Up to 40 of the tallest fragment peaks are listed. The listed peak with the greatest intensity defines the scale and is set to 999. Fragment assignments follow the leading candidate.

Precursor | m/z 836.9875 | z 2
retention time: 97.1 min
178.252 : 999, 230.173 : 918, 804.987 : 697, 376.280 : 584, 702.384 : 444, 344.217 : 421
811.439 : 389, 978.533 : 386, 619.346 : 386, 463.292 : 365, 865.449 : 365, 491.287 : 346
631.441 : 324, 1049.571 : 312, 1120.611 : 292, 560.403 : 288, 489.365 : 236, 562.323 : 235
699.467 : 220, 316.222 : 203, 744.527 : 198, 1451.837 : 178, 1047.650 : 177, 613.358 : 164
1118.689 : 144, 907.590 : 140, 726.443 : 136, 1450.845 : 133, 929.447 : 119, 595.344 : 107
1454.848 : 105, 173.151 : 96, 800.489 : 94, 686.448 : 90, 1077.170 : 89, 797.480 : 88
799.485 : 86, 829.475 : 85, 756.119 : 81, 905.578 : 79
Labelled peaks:
| m/z | ion |
|---|---|
| 376.280 | y1 |
| 489.365 | y2 |
| 560.403 | y3 |
| 631.441 | y4 |
| 744.527 | y5 |
| 907.590 | y6 |
| 344.217 | b1 |
| 491.287 | b2 |
| 562.323 | b3 |
| 619.346 | b4 |
| 929.447 | b6 |
| 1047.650 | y8-CH4SO |
| 1118.689 | y9-CH4SO |
| 702.384 | b5-CH4SO |
| 865.449 | b6-CH4SO |
| 978.533 | b7-CH4SO |
| 1049.571 | b8-CH4SO |
| 1120.611 | b9-CH4SO |
| 316.222 | a1 |
| 463.292 | a2 |
| 804.987 | p-CH4SO²⁺ |
| 230.173 | intact tag |
Possible identities:
#1 [TMT6plex]-NFAGM[Oxidation]YIAAIK[TMT6plex], probability 99%
Modified residues: a TMT 6/10/11-plex tag on the N-terminus, oxidation on M5 and a TMT 6/10/11-plex tag on K11 | Chemical formula: C72[13C]8H127N15[15N]2O19S | Bond coverage: 10 of 10 | Protein: Adenylate cyclase (Dhaf_2542, B8FUF5) | Residues: 180-190 | Taxon: Desulfitobacterium hafniense | Precursor neutral mass: 1671.960 Da | Stretches of unproven order: none

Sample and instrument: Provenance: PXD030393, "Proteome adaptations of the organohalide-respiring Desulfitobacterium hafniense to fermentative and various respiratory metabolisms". Sample: Desulfitobacterium hafniense DCB-2. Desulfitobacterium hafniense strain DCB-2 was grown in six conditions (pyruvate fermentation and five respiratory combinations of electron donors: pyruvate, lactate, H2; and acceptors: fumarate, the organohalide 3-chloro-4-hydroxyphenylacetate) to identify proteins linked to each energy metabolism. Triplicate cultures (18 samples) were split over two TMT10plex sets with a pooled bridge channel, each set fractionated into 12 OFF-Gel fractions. Experimental condition: strain: DCB-2; material: cells; extract: OFF-Gel peptide fraction; fraction: 12. Digestion protease: trypsin. Instrument used: Orbitrap Fusion Lumos. Fragmentation used: HCD.